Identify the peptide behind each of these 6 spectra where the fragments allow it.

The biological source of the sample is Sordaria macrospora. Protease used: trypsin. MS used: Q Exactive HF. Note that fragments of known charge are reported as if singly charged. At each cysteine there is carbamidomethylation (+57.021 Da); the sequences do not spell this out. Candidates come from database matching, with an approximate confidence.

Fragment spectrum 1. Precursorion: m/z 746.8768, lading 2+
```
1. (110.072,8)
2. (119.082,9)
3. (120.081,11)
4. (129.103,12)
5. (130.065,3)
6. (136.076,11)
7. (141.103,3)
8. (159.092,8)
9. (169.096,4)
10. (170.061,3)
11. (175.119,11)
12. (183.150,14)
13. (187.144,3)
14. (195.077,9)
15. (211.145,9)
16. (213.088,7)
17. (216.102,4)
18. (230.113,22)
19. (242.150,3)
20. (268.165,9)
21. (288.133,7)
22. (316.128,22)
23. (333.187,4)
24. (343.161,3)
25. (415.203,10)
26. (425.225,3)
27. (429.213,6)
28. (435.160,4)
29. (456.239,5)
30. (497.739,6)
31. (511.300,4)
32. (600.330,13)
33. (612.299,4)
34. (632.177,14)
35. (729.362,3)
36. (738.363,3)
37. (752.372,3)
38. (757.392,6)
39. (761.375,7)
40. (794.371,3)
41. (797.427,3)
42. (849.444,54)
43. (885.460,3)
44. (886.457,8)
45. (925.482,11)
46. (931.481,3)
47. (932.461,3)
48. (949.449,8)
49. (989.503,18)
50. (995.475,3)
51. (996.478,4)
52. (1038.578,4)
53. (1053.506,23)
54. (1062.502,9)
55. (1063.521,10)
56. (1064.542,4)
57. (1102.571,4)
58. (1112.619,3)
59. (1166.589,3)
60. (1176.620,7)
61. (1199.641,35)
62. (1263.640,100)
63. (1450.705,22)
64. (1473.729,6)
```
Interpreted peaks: immonium F 120.081 | y1 175.119 | b2-NH3 213.088 | b2 230.113 | int PLG 268.165 | int PLGM[+15.9949] 415.203 | y7 2+ 425.225 | prec-NH3 2+ 738.363 | y7 849.444 | y9-CH4SO 989.503 | y8 996.478 | y9 1053.506 | y10 1166.589 | y11-CH4SO 1199.641 | y11 1263.640
Possible identities:
#1 TQPLGM[+15.9949]PESFTLR: 99%
Modified residues: oxidation on M6; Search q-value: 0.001

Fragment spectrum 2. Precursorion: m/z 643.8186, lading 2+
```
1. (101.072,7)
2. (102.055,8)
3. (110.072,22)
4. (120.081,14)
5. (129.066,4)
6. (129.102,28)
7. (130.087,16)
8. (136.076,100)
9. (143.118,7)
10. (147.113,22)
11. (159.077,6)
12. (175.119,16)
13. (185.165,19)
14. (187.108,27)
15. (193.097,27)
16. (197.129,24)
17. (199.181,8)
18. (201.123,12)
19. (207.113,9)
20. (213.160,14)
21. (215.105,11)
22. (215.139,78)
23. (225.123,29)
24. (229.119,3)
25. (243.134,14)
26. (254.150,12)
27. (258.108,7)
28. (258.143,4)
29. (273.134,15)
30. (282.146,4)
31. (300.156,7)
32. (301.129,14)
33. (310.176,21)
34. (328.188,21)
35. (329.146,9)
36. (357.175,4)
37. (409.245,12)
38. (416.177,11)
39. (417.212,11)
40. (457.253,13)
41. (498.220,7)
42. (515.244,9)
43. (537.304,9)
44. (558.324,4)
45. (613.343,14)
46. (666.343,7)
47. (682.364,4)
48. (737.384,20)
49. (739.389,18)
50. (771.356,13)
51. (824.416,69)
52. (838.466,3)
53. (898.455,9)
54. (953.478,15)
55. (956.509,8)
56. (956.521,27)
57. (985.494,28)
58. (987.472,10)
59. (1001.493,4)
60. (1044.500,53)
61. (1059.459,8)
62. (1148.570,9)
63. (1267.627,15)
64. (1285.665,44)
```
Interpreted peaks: immonium Q 101.072 | a1 102.055 | y1-H2O 129.102 | y1-NH3 130.087 | immonium Y 136.076 | y1 147.113 | int SA 159.077 | a2 215.139 | b2-H2O 225.123 | b2 243.134 | int EQ 258.108 | b3-H2O 282.146 | b3 300.156 | y2 310.176 | int AEQ 329.146 | int EQV 357.175 | y3 409.245 | int SAEQ 416.177 | y4 537.304 | y5 666.343 | y6 737.384 | y7 824.416 | y8 987.472 | y9 1044.500
Possible identities:
#1 ELGYSAEQVYK: 99%
Modified residues: none; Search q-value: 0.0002

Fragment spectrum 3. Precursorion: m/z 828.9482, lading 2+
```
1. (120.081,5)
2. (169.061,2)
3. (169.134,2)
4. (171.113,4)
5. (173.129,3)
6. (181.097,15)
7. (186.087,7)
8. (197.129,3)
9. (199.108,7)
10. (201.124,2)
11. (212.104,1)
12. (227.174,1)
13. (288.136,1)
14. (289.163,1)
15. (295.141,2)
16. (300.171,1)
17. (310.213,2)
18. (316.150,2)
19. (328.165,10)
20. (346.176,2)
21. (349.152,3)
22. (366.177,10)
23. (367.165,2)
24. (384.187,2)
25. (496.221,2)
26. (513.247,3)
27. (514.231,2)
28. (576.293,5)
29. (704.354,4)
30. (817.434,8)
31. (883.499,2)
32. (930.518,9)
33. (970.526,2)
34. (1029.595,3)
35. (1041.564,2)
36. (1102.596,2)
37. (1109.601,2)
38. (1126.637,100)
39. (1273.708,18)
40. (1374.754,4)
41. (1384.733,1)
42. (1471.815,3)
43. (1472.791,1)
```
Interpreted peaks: immonium F 120.081 | b2-NH3 169.061 | int PV-CO 169.134 | int PT-CO 171.113 | int PT-H2O 181.097 | b2 186.087 | int PV 197.129 | int PT 199.108 | int NP 212.104 | int IL 227.174 | int WT 288.136 | y3 289.163 | int PVI 310.213 | int PTF-H2O 328.165 | int PTF 346.176 | b4-H2O 366.177 | b4-NH3 367.165 | b4 384.187 | b5-H2O 513.247 | b5-NH3 514.231 | y5 576.293 | y6 704.354 | y7 817.434 | y8 930.518 | y9 1029.595 | y10-NH3 1109.601 | y10 1126.637 | y11 1273.708 | y12 1374.754 | y13 1471.815
Possible identities:
#1 ANPTFPVILQWTGGR: 99%
Modified residues: none; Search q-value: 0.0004

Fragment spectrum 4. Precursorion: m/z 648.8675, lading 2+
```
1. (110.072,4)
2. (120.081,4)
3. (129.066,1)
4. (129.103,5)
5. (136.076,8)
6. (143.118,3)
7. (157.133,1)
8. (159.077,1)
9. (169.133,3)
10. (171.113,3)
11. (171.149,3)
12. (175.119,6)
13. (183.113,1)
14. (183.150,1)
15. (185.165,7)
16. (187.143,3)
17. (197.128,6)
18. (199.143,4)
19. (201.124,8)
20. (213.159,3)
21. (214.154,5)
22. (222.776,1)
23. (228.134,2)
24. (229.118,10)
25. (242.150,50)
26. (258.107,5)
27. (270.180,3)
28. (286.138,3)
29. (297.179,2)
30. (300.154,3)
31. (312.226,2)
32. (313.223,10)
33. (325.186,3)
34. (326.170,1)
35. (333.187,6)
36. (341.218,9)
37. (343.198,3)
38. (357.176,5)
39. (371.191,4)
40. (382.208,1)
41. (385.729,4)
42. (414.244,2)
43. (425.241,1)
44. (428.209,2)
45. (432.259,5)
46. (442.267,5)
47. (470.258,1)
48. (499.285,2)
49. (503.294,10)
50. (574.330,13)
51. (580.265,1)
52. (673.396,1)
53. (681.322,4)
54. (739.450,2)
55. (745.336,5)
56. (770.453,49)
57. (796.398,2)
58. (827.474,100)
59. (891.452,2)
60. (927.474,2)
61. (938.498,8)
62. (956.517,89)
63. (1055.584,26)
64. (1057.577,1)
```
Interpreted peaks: b2 129.066 | int GI-CO 143.118 | int SA 159.077 | int PV-CO 169.133 | int GI 171.113 | y1 175.119 | int IV-CO 185.165 | int PV 197.128 | int VE-CO 201.124 | int IV 213.159 | a3 214.154 | int VE 229.118 | b3 242.150 | int GIV 270.180 | int VEG 286.138 | a4 313.223 | int GPVA 325.186 | y3 333.187 | b4 341.218 | y8 2+ 385.729 | y9 2+ 414.244 | y4 432.259 | a5 442.267 | b5 470.258 | y5 503.294 | y6 574.330 | y7 673.396 | y8 770.453 | y9 827.474 | y10-H2O 938.498 | y10 956.517 | y11 1055.584
Possible identities:
#1 AGIVEGPVAAVSAR: 99%
Modified residues: none; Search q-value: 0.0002

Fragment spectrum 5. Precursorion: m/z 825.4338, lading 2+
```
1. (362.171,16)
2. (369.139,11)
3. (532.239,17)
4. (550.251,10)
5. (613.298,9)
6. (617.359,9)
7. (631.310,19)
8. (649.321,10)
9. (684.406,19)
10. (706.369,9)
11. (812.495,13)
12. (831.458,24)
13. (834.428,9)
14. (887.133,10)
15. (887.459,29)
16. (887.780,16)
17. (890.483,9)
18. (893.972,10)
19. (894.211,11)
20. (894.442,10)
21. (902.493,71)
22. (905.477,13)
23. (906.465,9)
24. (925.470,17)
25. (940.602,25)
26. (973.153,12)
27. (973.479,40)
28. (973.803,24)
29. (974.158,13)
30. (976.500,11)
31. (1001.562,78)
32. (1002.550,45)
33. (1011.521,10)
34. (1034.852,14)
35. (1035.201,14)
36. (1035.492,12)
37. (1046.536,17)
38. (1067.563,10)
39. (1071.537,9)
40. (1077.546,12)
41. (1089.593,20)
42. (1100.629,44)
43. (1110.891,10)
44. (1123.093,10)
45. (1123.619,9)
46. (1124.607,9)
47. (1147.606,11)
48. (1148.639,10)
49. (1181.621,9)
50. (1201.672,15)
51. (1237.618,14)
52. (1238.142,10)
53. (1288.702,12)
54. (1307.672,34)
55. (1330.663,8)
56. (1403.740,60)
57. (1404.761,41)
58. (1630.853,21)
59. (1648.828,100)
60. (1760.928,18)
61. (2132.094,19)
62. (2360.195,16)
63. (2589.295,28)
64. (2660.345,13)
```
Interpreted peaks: b3 362.171 | b6-H2O 631.310 | b6 649.321 | y9 1001.562 | b10-H2O 1071.537 | y12 1288.702 | y13 1403.740
Possible identities:
#1 FVDISSLNNVLSVDK: 60%

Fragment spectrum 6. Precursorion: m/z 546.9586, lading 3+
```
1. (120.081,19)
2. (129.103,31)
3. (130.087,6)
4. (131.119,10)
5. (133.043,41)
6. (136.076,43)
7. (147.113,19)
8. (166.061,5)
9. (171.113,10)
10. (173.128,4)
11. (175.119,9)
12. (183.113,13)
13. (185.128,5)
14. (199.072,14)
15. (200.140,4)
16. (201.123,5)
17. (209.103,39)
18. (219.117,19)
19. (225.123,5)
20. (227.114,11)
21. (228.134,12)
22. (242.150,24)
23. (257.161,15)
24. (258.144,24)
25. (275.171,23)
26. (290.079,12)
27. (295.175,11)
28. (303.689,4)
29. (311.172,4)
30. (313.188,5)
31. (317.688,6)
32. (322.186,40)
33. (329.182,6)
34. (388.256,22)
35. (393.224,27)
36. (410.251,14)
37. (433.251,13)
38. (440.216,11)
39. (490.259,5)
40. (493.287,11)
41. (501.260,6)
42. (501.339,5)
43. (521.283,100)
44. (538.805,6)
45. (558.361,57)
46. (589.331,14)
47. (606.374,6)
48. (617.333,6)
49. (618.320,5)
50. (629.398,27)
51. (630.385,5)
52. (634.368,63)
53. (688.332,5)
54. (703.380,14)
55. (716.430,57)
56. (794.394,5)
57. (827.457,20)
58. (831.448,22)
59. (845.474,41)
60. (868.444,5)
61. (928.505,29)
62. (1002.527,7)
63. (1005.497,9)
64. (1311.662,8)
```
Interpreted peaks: y1-H2O 129.103 | y1-NH3 130.087 | immonium C(cam) 133.043 | y1 147.113 | int GL 171.113 | int IA 185.128 | b2 209.103 | int QL 242.150 | y2-H2O 257.161 | y2-NH3 258.144 | y2 275.171 | int CE 290.079 | int IAQ 313.188 | b6 2+ 317.688 | b3 322.186 | int SAGL 329.182 | y3 388.256 | b4 393.224 | a5 493.287 | y4 501.339 | b5 521.283 | y5 558.361 | a6 606.374 | y6 629.398 | b6 634.368 | y7 716.430 | b7 794.394 | y8-H2O 827.457 | y8 845.474 | y9 1005.497
Possible identities:
#1 AHIAQLCESAGLLQK: 99%
Modified residues: only the fixed ones; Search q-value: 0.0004